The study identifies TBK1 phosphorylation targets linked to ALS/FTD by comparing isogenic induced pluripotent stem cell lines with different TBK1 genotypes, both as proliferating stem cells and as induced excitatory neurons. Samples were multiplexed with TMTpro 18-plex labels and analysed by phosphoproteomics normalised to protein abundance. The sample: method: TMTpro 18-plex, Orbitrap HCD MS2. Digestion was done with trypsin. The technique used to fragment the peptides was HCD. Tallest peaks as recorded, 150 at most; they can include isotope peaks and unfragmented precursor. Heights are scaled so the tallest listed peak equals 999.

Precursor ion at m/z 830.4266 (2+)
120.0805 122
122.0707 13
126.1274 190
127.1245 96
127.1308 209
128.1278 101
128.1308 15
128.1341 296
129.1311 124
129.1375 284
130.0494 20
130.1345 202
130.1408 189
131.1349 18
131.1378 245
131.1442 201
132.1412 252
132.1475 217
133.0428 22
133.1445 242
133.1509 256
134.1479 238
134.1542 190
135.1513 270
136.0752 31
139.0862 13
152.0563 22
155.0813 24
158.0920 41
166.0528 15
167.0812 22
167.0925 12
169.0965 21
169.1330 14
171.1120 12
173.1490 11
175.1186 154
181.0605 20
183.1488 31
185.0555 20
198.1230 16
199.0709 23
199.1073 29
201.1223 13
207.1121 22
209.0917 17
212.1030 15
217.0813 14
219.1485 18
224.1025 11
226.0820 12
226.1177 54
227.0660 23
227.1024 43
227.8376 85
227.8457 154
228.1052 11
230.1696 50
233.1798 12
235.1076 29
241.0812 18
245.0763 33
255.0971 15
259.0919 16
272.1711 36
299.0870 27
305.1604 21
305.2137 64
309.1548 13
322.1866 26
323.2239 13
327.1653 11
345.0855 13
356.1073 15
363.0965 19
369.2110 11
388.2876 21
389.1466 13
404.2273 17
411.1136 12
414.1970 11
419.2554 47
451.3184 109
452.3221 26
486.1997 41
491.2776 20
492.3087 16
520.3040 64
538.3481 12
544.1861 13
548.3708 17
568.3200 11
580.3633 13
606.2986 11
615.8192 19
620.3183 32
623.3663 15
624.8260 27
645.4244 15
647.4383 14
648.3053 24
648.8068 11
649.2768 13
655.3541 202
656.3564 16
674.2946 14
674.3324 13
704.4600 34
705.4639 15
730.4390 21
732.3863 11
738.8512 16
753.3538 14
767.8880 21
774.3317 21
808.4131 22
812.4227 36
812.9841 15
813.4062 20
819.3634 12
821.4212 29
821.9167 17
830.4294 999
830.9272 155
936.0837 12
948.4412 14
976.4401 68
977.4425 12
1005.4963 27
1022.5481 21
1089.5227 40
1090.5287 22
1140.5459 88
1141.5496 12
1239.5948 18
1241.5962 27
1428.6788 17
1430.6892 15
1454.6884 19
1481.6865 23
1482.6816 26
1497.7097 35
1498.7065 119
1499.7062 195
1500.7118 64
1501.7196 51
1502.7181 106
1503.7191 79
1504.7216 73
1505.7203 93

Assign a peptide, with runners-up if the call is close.
  [+304.2071]-NTPLC[+57.0215]DSFVFR | 99%

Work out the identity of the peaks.
175.1186 y_1
322.1866 y_2
568.3200 y_4
655.3541 y_5
1140.5459 y_9
1241.5962 y_10
419.2554 b_1
520.3040 b_2
730.4390 b_4
1005.4963 b_6
1239.5948 b_8
158.0920 y_1-NH3
305.1604 y_2-NH3
404.2273 y_3-NH3
753.3538 y_6-NH3
492.3087 a_2
821.4212 parent-H2O²⁺
830.4294 parent²⁺
345.0855 C[+57.0215]DS-H2O internal
363.0965 C[+57.0215]DS internal
389.1466 LC[+57.0215]D internal
486.1997 PLC[+57.0215]D internal
120.0805 imm(F)
133.0428 imm(C(cam))
305.2137 tag ion
126.1274 reporter
127.1245 reporter
127.1308 reporter
128.1278 reporter
128.1308 reporter
128.1341 reporter
129.1311 reporter
129.1375 reporter
130.1345 reporter
130.1408 reporter
131.1349 reporter
131.1378 reporter
131.1442 reporter
132.1412 reporter
132.1475 reporter
133.1445 reporter
133.1509 reporter
134.1479 reporter
134.1542 reporter
135.1513 reporter
656.3564 y_5 isotope
821.9167 parent-H2O²⁺ isotope
830.9272 parent²⁺ isotope
1141.5496 y_9 isotope

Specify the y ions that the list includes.
y1, y2, y4, y5, y9 and y10.